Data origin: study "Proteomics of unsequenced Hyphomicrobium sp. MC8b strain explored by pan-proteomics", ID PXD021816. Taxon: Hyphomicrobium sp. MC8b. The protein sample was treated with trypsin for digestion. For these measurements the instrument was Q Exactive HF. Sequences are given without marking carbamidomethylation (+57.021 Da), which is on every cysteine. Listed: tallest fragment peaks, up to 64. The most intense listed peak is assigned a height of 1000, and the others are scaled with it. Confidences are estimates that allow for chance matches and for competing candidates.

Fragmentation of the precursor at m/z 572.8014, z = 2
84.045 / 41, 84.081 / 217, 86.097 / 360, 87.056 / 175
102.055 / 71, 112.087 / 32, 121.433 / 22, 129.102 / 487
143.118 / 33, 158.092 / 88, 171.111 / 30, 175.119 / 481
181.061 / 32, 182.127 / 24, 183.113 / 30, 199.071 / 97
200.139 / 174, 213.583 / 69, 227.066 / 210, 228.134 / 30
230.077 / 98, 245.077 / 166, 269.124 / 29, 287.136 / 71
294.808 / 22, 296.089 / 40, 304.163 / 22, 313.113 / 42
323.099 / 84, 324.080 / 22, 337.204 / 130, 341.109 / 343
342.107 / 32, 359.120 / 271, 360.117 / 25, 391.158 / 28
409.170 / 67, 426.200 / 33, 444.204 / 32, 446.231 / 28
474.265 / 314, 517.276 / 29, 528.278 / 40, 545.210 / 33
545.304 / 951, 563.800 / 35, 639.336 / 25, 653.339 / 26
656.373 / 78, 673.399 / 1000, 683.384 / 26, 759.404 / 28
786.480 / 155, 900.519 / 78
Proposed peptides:
- EDNIKAGLER [0.99]
Modified residues: none | Formula: C47H81N15O18 | Bond coverage: 7 of 9 | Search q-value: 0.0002 | From protein: Fumarate hydratase class II (fumC, N0B8T4) | Measured neutral mass: 1143.588 Da | Order taken from the database: E1-D2, G7-L8
Labelled peaks: 84.045: Imm-E-H2O, 84.081: Imm-K-NH3, 86.097: Imm-L/I, 87.056: Imm-N, 102.055: a1, 112.087: Imm-R-NH3, 143.118: int GL-CO, 158.092: y1-NH3, 171.111: int GL, 175.119: y1, 200.139: int KA, 227.066: b2-H2O, 228.134: int NI, 230.077: int DN, 245.077: b2, 287.136: y2-NH3, 304.163: y2, 337.204: y6^2+, 341.109: b3-H2O, 359.120: b3, 474.265: y4, 528.278: y5-NH3, 545.304: y5, 563.800: prec-H2O^2+, 656.373: y6-NH3, 673.399: y6, 786.480: y7, 900.519: y8